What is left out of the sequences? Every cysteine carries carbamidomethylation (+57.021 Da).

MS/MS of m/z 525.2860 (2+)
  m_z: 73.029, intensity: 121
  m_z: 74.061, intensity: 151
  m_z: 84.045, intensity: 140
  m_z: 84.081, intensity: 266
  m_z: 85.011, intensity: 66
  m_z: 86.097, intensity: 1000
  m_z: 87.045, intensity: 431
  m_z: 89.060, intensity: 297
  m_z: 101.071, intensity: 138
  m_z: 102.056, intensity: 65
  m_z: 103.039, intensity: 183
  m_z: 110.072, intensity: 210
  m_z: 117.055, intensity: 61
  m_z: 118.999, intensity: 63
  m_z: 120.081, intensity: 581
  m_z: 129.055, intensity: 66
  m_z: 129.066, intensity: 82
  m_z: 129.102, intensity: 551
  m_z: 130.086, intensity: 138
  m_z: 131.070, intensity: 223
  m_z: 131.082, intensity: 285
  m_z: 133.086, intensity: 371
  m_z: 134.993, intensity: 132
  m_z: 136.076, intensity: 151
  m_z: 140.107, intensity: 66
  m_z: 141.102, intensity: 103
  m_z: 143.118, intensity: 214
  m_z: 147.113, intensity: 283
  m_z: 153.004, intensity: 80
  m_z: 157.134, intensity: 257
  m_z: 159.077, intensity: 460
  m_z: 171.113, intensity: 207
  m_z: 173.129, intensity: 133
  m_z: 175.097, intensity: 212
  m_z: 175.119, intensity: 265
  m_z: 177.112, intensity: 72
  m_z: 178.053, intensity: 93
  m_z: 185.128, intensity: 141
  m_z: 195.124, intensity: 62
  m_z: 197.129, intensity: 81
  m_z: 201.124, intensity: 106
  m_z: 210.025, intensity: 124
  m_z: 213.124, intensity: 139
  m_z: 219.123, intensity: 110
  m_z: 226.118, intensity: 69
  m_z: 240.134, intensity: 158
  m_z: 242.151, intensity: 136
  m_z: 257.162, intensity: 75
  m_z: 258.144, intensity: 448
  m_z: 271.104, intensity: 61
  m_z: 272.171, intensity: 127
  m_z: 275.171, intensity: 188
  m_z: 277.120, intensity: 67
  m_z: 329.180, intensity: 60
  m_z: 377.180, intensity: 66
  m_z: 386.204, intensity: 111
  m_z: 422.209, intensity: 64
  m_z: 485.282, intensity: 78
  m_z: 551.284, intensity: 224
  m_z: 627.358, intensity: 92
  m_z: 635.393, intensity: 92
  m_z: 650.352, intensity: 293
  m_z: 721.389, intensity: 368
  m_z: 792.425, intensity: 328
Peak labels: 147.113 [y1] | 275.171 [y2] | 551.284 [y4] | 650.352 [y5] | 721.389 [y6] | 792.425 [y7] | 159.077 [b2] | 258.144 [b3] | 329.180 [b4] | 129.102 [y1-18] | 130.086 [y1-17] | 257.162 [y2-18] | 386.204 [y3-18] | 240.134 [b3-18] | 131.082 [a2] | 242.151 [int AVA] | 84.045 [immonium E-18] | 84.081 [immonium K-17] | 101.071 [immonium Q] | 102.056 [immonium E] | 120.081 [immonium F]
Likeliest peptide: SAVAAVFEQK (99%)
Mods: none
Error: +2.0 ppm
Share of listed intensity explained: 44%
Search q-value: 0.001
Precursor neutral mass: 1048.557 Da
Termini: one end was not made by the enzyme

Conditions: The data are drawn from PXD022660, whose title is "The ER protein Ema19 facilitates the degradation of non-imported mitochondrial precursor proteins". Species in the dataset: Chlamydomonas reinhardtii and Saccharomyces cerevisiae. Sample details: material: cell lysate; medium: full medium with 2% glucose; extract: GFP-Trap co-immunoprecipitation, on-bead tryptic digest. Enzymatic digestion was performed using trypsin. Spectra from Q Exactive HF. Where isotope peaks gave a fragment's charge, it was converted to its singly charged m/z.